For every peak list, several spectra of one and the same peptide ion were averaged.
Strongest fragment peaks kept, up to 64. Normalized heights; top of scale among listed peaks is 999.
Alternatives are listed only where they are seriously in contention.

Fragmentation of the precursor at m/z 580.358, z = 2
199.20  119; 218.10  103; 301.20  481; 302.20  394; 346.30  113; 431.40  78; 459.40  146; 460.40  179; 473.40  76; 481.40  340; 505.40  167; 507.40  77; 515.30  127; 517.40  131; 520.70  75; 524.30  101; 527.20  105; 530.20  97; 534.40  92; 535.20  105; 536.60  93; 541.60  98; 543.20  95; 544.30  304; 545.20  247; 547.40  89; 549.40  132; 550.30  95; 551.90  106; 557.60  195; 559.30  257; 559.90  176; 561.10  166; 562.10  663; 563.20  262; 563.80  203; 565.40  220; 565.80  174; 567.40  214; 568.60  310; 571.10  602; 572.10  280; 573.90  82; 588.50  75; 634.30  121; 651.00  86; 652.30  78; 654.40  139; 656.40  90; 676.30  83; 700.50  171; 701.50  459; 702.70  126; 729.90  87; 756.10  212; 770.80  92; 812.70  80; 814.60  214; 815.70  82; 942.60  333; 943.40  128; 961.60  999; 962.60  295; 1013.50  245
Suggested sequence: VVFLLQELAK
ID confidence: 99%
Other possibilities: none
Elemental formula: C56H94N12O14; Calculated mass: 1158.7012 Da; Intensity explained: 39%; Protein: Putative transcriptional regulatory protein C16G5.16 (SPBC16G5.16, O60130); Taxon: Schizosaccharomyces pombe; Residues whose order the peaks leave open: E7-L8
What each peak is:
b2	199.20
y2	218.10
b3	346.30
a4	431.40
b4	459.40
y4	460.40
y8++	481.40
parent-H2O++	571.10
y5	588.50
b6	700.50
y6	701.50
b7-NH3	812.70
y7	814.60
y7 isotope	815.70
b8	942.60
b8 isotope	943.40
y8	961.60
y8 isotope	962.60
b9	1013.50

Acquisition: The sample was taken from Schizosaccharomyces pombe. Ion dissociation was performed by CID. Fragment m/z values are accurate only to about 0.5.